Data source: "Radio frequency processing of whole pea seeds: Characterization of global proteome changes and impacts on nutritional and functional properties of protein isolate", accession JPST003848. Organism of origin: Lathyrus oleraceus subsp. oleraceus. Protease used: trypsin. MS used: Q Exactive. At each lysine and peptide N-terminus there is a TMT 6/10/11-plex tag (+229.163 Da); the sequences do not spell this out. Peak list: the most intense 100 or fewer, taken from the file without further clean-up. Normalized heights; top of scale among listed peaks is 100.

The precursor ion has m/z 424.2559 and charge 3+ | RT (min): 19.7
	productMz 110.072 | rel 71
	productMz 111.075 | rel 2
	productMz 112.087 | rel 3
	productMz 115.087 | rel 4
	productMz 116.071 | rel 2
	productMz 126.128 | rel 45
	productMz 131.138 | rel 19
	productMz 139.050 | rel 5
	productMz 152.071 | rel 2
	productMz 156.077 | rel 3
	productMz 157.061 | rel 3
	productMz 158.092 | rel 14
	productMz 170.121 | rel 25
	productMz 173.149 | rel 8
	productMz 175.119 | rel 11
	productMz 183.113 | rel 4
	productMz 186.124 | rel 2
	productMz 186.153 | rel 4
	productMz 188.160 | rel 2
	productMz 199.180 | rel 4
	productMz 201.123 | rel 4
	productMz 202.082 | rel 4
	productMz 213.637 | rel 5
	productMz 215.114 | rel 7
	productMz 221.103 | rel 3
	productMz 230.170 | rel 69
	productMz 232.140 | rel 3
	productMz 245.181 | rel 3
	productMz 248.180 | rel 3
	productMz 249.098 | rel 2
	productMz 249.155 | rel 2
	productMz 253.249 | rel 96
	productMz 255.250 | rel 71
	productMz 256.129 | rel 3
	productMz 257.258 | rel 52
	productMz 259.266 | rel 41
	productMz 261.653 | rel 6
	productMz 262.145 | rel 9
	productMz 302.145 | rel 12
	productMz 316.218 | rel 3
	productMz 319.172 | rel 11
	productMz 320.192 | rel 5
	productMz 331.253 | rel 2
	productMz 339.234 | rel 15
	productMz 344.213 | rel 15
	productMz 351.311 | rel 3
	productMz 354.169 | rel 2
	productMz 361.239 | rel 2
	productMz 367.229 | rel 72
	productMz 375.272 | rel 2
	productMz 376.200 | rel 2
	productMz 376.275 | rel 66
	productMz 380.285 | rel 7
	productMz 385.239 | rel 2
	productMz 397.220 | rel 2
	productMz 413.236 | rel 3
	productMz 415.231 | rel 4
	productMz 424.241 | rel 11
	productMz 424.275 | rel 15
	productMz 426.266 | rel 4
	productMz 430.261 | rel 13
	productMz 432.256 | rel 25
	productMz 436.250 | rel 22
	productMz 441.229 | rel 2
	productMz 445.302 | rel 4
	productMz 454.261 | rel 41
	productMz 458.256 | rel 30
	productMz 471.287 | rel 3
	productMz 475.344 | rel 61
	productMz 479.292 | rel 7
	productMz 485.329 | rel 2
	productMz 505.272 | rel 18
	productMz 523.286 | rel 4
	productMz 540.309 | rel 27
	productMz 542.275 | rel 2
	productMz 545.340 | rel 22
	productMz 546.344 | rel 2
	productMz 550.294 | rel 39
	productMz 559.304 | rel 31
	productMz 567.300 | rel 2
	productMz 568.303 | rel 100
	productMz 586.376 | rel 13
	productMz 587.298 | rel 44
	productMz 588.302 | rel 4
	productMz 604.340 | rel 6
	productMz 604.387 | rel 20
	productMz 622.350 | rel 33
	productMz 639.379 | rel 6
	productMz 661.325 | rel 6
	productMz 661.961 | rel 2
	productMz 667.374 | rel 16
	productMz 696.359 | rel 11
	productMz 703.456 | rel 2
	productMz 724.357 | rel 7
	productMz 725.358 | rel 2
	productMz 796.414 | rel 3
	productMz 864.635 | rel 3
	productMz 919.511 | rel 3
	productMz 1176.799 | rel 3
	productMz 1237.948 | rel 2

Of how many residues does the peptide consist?
7 residues long.

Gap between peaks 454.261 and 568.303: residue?
Measured gap 114.042 versus residue mass 114.043: a match to asparagine (N).

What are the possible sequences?
HSNVEVK
ID confidence: 99%
Lower-ranked matches: none

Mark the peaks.
y1 at 376.275, y2 at 475.344, y3 at 604.387, y4 at 703.456, b1 at 367.229, b2 at 454.261, b3 at 568.303, b4 at 667.374, b5 at 796.414, y3-H2O at 586.376, b2-H2O at 436.250, b3-H2O at 550.294, a1 at 339.234, a2 at 426.266, a3 at 540.309, a4 at 639.379, internal SN at 202.082, imm. H at 110.072, cleaved tag at 230.170, reporter at 126.128, reporter at 131.138, imm. H isotope at 111.075
Probably co-isolated: NNEHLLSGR/3 at m/z 423.57, with y1 at 175.119, y2 at 232.140, y3 at 319.172, y4 at 432.256, b2 at 458.256, y5 at 545.340, b3 at 587.298, b4 at 724.357